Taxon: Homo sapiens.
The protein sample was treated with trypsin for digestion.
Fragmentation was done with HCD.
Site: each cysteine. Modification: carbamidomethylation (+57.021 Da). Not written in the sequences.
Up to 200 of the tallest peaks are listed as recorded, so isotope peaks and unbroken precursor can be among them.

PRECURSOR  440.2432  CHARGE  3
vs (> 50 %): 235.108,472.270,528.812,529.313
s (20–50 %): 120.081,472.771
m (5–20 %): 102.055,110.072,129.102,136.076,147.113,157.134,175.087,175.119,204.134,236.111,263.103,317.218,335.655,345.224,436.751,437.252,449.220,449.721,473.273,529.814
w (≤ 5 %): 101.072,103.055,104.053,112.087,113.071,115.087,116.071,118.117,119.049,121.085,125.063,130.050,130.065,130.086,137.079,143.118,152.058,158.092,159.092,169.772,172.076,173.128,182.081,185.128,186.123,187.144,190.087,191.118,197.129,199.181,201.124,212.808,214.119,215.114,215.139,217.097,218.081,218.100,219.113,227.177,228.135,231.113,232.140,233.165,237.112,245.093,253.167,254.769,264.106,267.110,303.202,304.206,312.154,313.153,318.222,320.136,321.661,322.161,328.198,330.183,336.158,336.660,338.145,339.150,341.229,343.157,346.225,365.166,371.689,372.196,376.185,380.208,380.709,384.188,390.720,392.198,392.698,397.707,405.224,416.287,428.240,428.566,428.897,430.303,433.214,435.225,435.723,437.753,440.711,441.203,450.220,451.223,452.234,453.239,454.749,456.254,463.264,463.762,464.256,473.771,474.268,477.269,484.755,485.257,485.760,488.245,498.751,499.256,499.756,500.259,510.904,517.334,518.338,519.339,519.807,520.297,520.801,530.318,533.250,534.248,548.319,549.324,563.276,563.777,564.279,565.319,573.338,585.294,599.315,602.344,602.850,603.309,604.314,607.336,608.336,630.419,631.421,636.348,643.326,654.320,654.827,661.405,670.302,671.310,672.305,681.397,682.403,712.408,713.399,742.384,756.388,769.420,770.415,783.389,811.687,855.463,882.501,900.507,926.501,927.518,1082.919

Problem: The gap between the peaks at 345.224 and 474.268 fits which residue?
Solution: Measured gap 129.044 versus residue mass 129.043: a match to glutamate (E).

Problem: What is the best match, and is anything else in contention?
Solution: DFIALREELGR
Confidence: 0.99

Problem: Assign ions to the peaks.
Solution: y1 = 175.12, y2 = 232.14, y3 = 345.22, y4 = 474.27, y5 = 603.31, y6^2 = 380.21, y7^2 = 436.75, y8^2 = 472.27, y9^2 = 528.81, y10^2 = 602.34, b2 = 263.10, b3 = 376.19, y1-NH3 = 158.09, y2-NH3 = 215.11, y3-NH3 = 328.20, y4-H2O = 456.25, y5-H2O = 585.29, y6-NH3 = 742.38, y7-NH3 = 855.46, y7-NH3^2 = 428.24, y8-NH3 = 926.50, y8-H2O^2 = 463.26, y9-H2O^2 = 519.81, y9-NH3^2 = 520.30, b2-H2O = 245.09, a2 = 235.11, int. IA-CO = 157.13, int. IA = 185.13, int. ALR = 341.23, immonium E = 102.06, immonium R-NH3 = 112.09, immonium F = 120.08, immonium F+i = 121.09, a2+i = 236.11, a2+2i = 237.11, b2+i = 264.11, y3+i = 346.23, y6^2+i = 380.71, y7^2+i = 437.25, y7^2+2i = 437.75, y8^2+i = 472.77, y8^2+2i = 473.27, y8^2+3i = 473.77, y9-NH3^2+i = 520.80, y9^2+i = 529.31, y9^2+2i = 529.81, y9^2+3i = 530.32, y10^2+i = 602.85, y5+i = 604.31

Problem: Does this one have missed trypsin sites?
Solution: The enzyme failed to cut after R6, giving a count of 1.